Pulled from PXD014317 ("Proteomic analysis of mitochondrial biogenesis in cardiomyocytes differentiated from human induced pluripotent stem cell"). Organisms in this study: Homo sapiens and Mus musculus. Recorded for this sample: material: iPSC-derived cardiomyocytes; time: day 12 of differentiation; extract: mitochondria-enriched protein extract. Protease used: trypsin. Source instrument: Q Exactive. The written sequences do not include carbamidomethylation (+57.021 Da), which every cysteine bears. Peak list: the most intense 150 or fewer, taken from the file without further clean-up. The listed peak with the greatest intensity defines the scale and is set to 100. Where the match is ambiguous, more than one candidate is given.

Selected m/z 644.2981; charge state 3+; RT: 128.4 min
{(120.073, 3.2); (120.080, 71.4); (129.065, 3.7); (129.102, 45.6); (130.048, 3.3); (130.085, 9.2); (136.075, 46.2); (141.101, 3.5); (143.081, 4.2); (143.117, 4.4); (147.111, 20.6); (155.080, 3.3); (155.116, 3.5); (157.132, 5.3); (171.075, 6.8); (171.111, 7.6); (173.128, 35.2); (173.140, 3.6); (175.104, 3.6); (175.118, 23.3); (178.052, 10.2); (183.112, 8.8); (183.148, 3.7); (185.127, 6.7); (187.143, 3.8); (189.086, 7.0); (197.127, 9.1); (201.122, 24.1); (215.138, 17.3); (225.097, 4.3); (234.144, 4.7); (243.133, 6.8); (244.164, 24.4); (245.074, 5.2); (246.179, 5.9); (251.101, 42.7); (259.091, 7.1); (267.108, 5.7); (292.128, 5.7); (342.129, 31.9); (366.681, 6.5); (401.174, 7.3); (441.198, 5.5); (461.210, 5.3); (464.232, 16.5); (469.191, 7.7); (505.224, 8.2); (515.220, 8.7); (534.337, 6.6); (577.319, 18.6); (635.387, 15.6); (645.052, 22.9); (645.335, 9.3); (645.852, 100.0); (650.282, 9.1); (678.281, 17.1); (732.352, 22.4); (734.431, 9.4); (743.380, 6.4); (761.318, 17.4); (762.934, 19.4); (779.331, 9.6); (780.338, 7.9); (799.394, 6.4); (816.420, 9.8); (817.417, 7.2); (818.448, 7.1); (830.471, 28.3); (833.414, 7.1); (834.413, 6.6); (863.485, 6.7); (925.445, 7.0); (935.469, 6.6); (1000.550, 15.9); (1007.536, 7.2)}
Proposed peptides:
1. REDGGYTFTATPEDFPK (confidence 99%)
Mods: none
Elemental formula: C86H123N21O30
Error: -1.0 ppm
Protein: Transducin beta-like protein 2 (TBL2, Q9Y4P3)
Position in protein: 169-185
Organism: Homo sapiens
Order not fixed by the main ion series: R1-D3, F8-A10, P12-F15
Fragment matches:
ion	m/z
Imm-F	120.080
y1-H2O	129.102
y1-NH3	130.085
Imm-Y	136.075
y1	147.111
y2	244.164
int. PED	342.129
y6 2+	366.681
b3	401.174
b9-H2O 2+	505.224
b5	515.220
a6	650.282
b6	678.281
y6	732.352
b7-H2O	761.318
b7	779.331
b7 13C	780.338
y7	833.414
y7 13C	834.413